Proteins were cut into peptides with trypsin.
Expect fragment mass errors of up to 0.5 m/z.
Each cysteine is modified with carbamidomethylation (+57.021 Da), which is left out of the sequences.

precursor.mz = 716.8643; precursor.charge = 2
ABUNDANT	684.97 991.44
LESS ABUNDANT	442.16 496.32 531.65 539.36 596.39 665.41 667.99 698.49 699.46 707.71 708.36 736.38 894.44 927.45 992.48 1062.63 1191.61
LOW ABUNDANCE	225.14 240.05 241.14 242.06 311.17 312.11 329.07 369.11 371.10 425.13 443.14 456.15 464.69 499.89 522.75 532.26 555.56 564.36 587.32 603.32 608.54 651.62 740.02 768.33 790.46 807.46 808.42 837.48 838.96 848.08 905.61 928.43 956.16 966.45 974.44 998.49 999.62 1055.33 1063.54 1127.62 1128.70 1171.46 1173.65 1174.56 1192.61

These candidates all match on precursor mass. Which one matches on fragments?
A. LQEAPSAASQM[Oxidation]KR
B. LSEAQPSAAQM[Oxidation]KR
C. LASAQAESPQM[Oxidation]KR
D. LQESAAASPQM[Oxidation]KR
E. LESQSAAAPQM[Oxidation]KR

Answer: A
Matched b and y fragment ions: 16 for A, 1 for B, 0 for C, 6 for D and 0 for E.

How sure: 99%
Fragment matches:
665.41 y5
736.38 y6
807.46 y7
894.44 y8
991.44 y9
496.32 y9^2
1062.63 y10
531.65 y10^2
1191.61 y11
596.39 y11^2
242.06 b2
371.10 b3
442.16 b4
539.36 b5
768.33 b8
790.46 y7-17
974.44 y9-17
1173.65 y11-18
225.14 b2-17
425.13 b4-17
837.48 b9-18
966.45 b10-17
707.71 precursor-18^2
443.14 b4+i
808.42 y7+i
992.48 y9+i
1063.54 y10+i
1192.61 y11+i